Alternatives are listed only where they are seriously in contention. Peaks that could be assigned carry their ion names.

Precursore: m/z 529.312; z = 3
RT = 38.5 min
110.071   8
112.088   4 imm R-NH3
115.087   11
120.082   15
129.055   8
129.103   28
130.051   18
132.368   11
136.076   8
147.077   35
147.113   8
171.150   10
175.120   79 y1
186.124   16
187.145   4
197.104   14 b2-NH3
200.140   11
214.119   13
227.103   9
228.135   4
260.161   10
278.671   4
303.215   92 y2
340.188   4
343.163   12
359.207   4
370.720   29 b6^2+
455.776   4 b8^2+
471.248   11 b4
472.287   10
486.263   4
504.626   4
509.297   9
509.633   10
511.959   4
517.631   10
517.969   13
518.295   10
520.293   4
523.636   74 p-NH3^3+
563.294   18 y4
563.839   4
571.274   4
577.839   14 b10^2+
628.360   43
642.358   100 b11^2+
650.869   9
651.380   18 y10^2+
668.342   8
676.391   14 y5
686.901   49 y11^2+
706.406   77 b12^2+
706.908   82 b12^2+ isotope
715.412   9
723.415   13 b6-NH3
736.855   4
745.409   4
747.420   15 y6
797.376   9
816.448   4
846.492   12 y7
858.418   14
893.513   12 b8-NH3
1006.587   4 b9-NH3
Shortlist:
1. GRAWIRVALMEKR [confident, 99%]
Calculated mass: 1584.9035 Da | Protein match: RUN domain-containing protein 3A (RUNDC3A, Q59EK9) | Residues: 125-137 | Taxon: Homo sapiens | Precursor neutral mass: 1584.914 Da | Order taken from the database: G1-R2, I5-R6

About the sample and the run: The analysed material came from Homo sapiens. Protein digestion was performed with trypsin. Fragmentation used: HCD.